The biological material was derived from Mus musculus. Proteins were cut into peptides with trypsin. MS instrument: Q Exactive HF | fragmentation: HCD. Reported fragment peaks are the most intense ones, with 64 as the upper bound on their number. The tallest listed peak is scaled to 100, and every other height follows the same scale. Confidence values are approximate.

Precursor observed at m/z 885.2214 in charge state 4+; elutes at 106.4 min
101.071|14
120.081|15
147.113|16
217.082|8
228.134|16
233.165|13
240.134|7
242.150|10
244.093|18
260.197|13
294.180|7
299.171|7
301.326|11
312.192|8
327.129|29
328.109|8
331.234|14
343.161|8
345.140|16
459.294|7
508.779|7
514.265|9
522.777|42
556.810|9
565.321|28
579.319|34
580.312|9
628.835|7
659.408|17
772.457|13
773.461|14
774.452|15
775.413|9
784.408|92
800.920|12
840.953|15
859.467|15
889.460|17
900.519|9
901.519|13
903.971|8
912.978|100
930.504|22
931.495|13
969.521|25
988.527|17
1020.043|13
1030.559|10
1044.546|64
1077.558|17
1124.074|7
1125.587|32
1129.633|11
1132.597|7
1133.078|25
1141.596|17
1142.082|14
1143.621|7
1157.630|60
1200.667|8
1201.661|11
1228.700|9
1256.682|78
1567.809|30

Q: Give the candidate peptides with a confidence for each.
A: LFDVREVANLVQDTLGSLPTIMHVDDSLQAIK
Confidence: confident, 99%
Could also be: -

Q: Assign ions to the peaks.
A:
y17++ 912.978
y14++ 784.408
b9 1044.546
b10 1157.630
b9++ 522.777
b10++ 579.319
y10 1125.587
y14 1567.809
QDT-H2O internal 327.129
y18++ 969.521
y21-NH3++ 1133.078
b8 930.504
QD internal 244.093
y21++ 1141.596
y20++ 1077.558
y8 889.460
y9 988.527
y6 659.408
QDT internal 345.140
y1 147.113
NL internal 228.134
immonium F 120.081
y15++ 840.953
b7 859.467
immonium Q 101.071
y3 331.234
y19++ 1020.043
a2 233.165
y2 260.197
b14++ 800.920
a10 1129.633
LQ internal 242.150
b9-NH3++ 514.265
y17-H2O++ 903.971
DT internal 217.082
LPT internal 312.192
VQD internal 343.161
LPT-H2O internal 294.180
ANL internal 299.171
y4 459.294

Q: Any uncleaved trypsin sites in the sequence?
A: Yes; the enzyme missed 1, after R5.